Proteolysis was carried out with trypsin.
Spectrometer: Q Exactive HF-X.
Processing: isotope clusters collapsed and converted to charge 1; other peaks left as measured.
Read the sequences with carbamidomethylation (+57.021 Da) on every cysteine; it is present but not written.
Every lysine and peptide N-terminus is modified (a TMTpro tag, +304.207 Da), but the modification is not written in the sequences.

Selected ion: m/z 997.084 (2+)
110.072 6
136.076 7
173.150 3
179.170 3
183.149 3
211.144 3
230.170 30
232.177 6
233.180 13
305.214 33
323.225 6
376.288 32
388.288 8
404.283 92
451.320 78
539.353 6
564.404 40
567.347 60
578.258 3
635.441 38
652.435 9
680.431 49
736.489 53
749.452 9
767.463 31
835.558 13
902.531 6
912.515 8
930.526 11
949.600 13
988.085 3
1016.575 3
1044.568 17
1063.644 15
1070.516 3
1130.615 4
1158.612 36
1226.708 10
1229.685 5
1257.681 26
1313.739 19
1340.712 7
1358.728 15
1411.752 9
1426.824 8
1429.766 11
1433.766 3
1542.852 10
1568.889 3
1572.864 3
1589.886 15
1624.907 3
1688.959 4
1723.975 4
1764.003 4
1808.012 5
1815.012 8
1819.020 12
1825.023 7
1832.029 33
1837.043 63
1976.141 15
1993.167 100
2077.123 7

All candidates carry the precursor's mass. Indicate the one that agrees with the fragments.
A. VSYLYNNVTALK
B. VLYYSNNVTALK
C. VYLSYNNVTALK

C = VYLSYNNVTALK.

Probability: 99%
Labelled peaks: y1 451.320 | y2 564.404 | y3 635.441 | y4 736.489 | y5 835.558 | y6 949.600 | y7 1063.644 | y8 1226.708 | y9 1313.739 | y10 1426.824 | y11 1589.886 | b1 404.283 | b2 567.347 | b3 680.431 | b4 767.463 | b5 930.526 | b6 1044.568 | b7 1158.612 | b8 1257.681 | b9 1358.728 | b10 1429.766 | b11 1542.852 | y11-NH3 1572.864 | b4-H2O 749.452 | b5-H2O 912.515 | b9-H2O 1340.712 | b10-H2O 1411.752 | a1 376.288 | a2 539.353 | a3 652.435 | a5 902.531 | a6 1016.575 | a7 1130.615 | a8 1229.685 | parent-H2O++ 988.085 | parent 1993.167 | imm(Y) 136.076 | cleaved tag 305.214